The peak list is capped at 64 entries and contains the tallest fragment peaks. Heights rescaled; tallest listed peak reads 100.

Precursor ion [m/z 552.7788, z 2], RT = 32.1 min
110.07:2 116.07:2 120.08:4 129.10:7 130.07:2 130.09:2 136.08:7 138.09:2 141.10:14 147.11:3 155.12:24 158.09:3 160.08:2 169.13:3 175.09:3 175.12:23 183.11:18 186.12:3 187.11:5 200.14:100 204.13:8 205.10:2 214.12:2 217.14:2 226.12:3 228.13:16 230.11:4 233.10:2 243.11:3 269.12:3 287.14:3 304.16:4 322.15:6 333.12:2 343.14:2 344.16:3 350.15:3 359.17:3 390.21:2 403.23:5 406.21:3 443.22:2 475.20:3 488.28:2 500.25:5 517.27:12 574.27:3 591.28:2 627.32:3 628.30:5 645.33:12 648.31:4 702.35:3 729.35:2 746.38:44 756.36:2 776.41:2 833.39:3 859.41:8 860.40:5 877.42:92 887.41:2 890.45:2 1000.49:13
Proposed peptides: {"NIMTQNVER": 0.99}
PTMs: none
Calculated mass: 1103.5393 Da
Precursor mass error: +3.4 ppm
Bonds covered: 7 of 8
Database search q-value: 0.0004
Protein match: Vesicle-associated membrane protein 8 (Vamp8, O70404)
Stretches of unproven order: N1-I2
Marked peaks: a2 = 200.14, y7 = 877.42, y6 = 746.38, y1 = 175.12, b2 = 228.13, y4 = 517.27, y5 = 645.33, y7-H2O = 859.41, y5-NH3 = 628.30, y3 = 403.23, y4-NH3 = 500.25, y7-NH3 = 860.40, y2 = 304.16, int(TQ) = 230.11, int(NV-CO) = 186.12, y2-NH3 = 287.14, int(TQN) = 344.16, int(MTQN) = 475.20, b3 = 359.17, y1-NH3 = 158.09, int(QN) = 243.11, y5-H2O = 627.32, int(TQNV) = 443.22, int(MT) = 233.10, y6-NH3 = 729.35, int(MT-CO) = 205.10, int(NV) = 214.12

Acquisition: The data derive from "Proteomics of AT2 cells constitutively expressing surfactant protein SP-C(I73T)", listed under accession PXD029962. Biological source: Mus musculus. Conditions of this sample: strain: C57BL/6J; material: isolated lung alveolar type 2 cells; genotype: wild type (WT/CreERT). Digested with trypsin. The peptide ions were fragmented by HCD; the mass spectrometer was Q Exactive HF.